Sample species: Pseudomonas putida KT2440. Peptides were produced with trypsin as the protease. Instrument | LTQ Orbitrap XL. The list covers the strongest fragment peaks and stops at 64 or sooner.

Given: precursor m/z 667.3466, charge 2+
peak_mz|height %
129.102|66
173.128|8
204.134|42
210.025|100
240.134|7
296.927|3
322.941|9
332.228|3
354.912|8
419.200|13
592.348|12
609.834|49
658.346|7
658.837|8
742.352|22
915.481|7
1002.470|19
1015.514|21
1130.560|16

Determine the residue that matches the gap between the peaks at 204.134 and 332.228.
Measured gap 128.094 versus residue mass 128.095: a match to lysine (K).

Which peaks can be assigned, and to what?
y2 +GK (204.13), y3 +K (332.23), y5 +PY (592.35), y8 +PPE (915.48), y10(2+) +FR (609.83), b3 +DFR (419.20), b6 +PPE (742.35), b8 +PY (1002.47), b9 +K (1130.56), y1-H2O (129.10), parent-H2O(2+) (658.35), parent-NH3(2+) (658.84)

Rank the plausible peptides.
DFRPPEPYKGK (near certain)

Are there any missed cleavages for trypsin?
Missed cleavage count: 1; located after K9.